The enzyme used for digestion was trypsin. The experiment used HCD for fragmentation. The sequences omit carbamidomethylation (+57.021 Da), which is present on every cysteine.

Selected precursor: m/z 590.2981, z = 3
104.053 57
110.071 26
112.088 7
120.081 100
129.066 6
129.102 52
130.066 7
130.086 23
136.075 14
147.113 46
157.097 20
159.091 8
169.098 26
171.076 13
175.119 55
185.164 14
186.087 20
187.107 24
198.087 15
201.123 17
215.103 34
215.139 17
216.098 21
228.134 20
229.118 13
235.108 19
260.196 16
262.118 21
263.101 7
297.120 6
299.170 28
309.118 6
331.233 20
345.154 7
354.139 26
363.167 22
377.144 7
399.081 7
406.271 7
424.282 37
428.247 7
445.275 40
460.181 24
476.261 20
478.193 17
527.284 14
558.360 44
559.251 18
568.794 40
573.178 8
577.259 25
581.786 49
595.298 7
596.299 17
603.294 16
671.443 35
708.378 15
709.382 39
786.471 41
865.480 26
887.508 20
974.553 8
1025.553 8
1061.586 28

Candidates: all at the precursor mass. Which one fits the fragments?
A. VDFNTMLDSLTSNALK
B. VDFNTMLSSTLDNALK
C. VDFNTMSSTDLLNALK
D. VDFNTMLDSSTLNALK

Option C, VDFNTMSSTDLLNALK. The matched b and y ions number 7 for A, 7 for B, 12 for C and 8 for D.

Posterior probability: 99%
Peak annotations: 104.053 is Imm-M | 120.081 is Imm-F | 129.102 is y1-H2O | 130.086 is y1-NH3 | 147.113 is y1 | 186.087 is int NA | 187.107 is a2 | 198.087 is int NT-H2O | 201.123 is int DL-CO | 215.103 is b2 | 216.098 is int NT | 228.134 is int LN | 229.118 is int DL | 235.108 is int DF-CO | 260.196 is y2 | 262.118 is int FN | 263.101 is int DF | 299.170 is int LNA | 331.233 is y3 | 345.154 is int FNT-H2O | 363.167 is int FNT | 377.144 is int DFN | 428.247 is y4-NH3 | 445.275 is y4 | 478.193 is int DFNT | 558.360 is y5 | 559.251 is b5-H2O | 577.259 is b5 | 671.443 is y6 | 786.471 is y7 | 887.508 is y8 | 974.553 is y9 | 1061.586 is y10